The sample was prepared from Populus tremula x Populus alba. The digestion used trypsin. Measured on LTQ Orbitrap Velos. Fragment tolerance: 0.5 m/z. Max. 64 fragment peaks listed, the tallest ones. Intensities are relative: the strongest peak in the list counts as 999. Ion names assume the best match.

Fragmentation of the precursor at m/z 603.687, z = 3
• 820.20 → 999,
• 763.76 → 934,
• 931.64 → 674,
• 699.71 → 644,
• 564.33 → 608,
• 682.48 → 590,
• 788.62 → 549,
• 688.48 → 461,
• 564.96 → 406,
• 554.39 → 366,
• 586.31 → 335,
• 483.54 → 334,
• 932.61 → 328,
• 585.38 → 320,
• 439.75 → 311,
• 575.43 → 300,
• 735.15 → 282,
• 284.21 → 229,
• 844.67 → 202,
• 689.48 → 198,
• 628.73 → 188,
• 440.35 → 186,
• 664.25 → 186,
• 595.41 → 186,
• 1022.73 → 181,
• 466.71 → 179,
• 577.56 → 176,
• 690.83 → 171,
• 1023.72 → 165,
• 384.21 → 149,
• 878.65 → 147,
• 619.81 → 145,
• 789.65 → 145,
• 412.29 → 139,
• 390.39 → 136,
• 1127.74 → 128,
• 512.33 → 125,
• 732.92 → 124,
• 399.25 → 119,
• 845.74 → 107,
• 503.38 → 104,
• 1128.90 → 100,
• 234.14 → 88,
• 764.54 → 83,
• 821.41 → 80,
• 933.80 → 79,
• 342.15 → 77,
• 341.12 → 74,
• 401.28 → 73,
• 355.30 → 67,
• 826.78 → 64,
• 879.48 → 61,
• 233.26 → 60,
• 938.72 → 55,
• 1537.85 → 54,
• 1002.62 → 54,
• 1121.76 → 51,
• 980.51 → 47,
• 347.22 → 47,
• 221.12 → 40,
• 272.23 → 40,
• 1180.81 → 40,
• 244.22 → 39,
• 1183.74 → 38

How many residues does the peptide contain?
It has 19 residues.

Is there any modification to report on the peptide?
No, there is none to report.

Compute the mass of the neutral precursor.
From (m/z − 1.00728) × 3 we get 1808.039 Da.

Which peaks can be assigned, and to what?
y2 +SK	234.14
y3 +L	347.22
y5 +DL	575.43
y6 +L	688.48
y8 +GV	844.67
y9 +S	931.64
y9(2+)	466.71
y11 +PV	1127.74
y11(2+)	564.33
y12(2+) +Q	628.73
y13(2+) +A	664.25
y14(2+) +A	699.71
y15(2+) +A	735.15
y16(2+) +G	763.76
y17(2+) +I	820.20
b3 +GII	284.21
b5 +GA	412.29
b7 +AA	554.39
b8 +Q	682.48
b9(2+) +P	390.39
b10 +V	878.65
b10(2+)	439.75
b11(2+) +S	483.54
b12 +G	1022.73
b13 +V	1121.76
b17(2+)	788.62
y6 M+1	689.48
y8 M+1	845.74
b10 M+1	879.48
y9 M+1	932.61
y11 M+1	1128.90

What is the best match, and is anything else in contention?
- GIIGAAAQPVSGVLDLLSK [confident, 99%]

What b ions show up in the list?
b3, b5, b7, b8, b9, b10, b11, b12, b13 and b17.

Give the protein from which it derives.
Uncharacterized protein (POPTR_008G100600v4, A0ACC0SKU4, Populus trichocarpa), residues 3998 to 4016 (shared; other genes: 2).

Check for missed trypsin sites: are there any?
Missed cleavages: none.